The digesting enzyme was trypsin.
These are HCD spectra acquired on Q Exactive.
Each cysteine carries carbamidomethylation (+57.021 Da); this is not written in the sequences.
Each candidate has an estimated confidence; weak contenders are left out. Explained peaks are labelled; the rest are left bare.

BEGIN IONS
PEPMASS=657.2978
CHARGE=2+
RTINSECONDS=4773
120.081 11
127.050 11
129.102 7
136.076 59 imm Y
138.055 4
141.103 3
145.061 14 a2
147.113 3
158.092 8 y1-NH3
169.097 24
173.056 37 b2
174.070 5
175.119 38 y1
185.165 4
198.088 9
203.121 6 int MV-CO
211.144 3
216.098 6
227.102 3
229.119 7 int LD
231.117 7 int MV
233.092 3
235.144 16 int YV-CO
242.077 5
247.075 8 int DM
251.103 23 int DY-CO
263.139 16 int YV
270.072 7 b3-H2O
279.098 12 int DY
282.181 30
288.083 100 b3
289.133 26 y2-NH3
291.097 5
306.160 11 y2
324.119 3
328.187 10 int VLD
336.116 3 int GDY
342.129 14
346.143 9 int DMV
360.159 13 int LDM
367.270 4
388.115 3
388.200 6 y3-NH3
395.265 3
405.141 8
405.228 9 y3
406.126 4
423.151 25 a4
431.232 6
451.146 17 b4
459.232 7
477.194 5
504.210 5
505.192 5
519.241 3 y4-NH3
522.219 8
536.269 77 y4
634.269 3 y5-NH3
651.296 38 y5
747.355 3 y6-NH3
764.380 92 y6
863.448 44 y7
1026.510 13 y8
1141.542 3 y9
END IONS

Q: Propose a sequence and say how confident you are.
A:
  N(+0.98)GDYVLDMVMR | firm